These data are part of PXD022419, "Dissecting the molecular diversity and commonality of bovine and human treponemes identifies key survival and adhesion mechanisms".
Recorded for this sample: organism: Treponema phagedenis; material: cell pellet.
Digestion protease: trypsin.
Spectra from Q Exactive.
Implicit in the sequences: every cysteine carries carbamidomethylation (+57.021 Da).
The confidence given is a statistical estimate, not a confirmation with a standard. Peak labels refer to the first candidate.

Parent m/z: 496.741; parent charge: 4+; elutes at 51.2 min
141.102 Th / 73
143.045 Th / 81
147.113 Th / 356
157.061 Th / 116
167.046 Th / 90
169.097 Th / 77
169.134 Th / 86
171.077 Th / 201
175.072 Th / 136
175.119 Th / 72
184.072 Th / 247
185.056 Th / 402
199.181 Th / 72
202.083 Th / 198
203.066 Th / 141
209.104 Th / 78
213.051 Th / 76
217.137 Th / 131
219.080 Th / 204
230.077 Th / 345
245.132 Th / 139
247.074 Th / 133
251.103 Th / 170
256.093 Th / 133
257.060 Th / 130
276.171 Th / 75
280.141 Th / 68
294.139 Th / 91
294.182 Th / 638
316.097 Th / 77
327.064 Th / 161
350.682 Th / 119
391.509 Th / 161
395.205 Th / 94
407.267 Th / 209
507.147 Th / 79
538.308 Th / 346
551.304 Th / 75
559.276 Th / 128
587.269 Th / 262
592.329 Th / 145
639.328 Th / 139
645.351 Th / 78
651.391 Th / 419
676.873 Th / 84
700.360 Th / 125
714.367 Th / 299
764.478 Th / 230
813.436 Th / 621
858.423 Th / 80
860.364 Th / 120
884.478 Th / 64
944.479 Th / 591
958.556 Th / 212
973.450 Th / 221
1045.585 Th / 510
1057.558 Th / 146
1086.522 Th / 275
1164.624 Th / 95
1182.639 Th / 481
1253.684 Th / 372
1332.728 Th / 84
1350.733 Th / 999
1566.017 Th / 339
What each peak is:
- 147.113: y1+ +K
- 294.182: y2+ +F
- 407.267: y3+ +L
- 538.308: y4+ +M
- 651.391: y5+ +L
- 764.478: y6+ +L
- 958.556: y8+ +GH
- 1045.585: y9+ +S
- 1182.639: y10+ +H
- 1253.684: y11+ +A
- 1350.733: y12+ +P
- 230.077: b2+ +ND
- 276.171: y2-H2O+
- 1164.624: y10-H2O+
- 1332.728: y12-H2O+
- 213.051: b2-NH3+
- 202.083: a2+
- 141.102: int AP-CO
- 169.097: int AP
- 175.072: int DS-CO
- 185.056: int DS-H2O
- 203.066: int DS
- 209.104: int AH
- 217.137: int LM-CO
- 219.080: int DM-CO
- 245.132: int LM
- 247.074: int DM
- 395.205: int SGHL
- 587.269: int PAHSGH
Call: NDMDSAPAHSGHLLMLFK [0.99]
Monoisotopic mass: 1982.9343 Da | Intensity explained: 57% | Protein: Peptidase M16 (FUT82_13050, A0A0B7GR12) | Residues: 681-698 | Stretches of unproven order: N1-D2, M3-A6, G11-H12